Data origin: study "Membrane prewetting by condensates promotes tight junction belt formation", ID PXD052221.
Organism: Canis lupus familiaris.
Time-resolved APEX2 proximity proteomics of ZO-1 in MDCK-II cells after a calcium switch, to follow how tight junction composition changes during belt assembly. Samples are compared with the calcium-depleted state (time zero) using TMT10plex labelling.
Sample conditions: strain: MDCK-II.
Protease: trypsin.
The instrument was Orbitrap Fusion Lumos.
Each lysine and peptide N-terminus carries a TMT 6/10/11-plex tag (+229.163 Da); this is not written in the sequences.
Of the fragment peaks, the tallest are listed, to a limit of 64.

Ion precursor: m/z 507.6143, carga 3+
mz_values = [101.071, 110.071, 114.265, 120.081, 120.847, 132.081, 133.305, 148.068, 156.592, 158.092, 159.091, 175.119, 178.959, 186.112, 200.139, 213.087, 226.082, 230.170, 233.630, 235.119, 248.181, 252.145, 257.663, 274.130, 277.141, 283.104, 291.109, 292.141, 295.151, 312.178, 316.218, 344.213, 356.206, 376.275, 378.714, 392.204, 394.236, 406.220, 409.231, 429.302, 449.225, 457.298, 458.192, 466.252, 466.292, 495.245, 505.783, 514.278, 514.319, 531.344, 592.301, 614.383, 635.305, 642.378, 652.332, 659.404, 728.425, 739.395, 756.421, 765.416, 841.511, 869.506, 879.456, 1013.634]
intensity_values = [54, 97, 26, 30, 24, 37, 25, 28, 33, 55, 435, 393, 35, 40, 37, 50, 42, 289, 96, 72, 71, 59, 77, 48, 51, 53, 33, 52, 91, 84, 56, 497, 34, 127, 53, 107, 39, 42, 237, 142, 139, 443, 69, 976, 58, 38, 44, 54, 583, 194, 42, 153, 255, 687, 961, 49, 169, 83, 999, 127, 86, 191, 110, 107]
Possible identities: {"NLGQNLWGPHR": "99%"}
Monoisotopic mass: 1519.8211 Da
Explained intensity: 84%
Backbone bonds with an ion: 10 of 10
From protein: Protein RCC2 (RCC2, A0A8C0PRU0)
Protein positions: 131-141
Interpreted peaks: 175.119 (y1); 312.178 (y2); 156.592 (y2^2); 409.231 (y3); 466.252 (y4); 233.630 (y4^2); 652.332 (y5); 765.416 (y6); 879.456 (y7); 344.213 (b1); 457.298 (b2); 514.319 (b3); 642.378 (b4); 756.421 (b5); 869.506 (b6); 158.092 (y1-NH3); 295.151 (y2-NH3); 392.204 (y3-NH3); 449.225 (y4-NH3); 635.305 (y5-NH3); 739.395 (b5-NH3); 316.218 (a1); 429.302 (a2); 614.383 (a4); 728.425 (a5); 841.511 (a6); 235.119 (int PH); 292.141 (int GPH); 101.071 (imm. Q); 110.071 (imm. H); 159.091 (imm. W); 230.170 (intact tag)